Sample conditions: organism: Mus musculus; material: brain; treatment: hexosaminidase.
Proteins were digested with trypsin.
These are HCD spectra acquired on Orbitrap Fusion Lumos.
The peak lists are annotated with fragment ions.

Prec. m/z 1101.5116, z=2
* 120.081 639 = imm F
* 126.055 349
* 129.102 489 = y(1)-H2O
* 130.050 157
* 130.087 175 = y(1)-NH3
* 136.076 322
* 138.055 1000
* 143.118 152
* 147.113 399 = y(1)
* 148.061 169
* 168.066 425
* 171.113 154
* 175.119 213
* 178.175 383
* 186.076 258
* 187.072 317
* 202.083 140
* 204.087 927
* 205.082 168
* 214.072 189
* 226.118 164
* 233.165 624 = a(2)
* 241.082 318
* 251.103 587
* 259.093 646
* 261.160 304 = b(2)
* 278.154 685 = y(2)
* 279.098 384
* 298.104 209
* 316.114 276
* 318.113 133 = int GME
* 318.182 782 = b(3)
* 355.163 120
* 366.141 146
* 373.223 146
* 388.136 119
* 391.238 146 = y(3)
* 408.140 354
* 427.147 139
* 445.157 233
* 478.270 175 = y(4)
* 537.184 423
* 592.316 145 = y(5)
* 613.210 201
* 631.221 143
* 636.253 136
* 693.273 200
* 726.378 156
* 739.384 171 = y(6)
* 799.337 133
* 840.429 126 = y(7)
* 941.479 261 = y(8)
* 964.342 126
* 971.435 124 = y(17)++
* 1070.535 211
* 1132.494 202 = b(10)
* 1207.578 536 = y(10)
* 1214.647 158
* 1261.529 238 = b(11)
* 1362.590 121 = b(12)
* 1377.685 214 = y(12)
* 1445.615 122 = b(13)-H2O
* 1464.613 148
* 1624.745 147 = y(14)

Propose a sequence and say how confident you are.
{"FLGMESC[Carbamidomethyl]GIHETTFNSIMK": 0.99}

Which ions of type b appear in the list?
b2, b3, b10, b11 and b12.

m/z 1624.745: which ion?
The signal at m/z 1624.745 corresponds to y(14), namely the last 14 residues (SCGIHETTFNSIMK), charge 1+.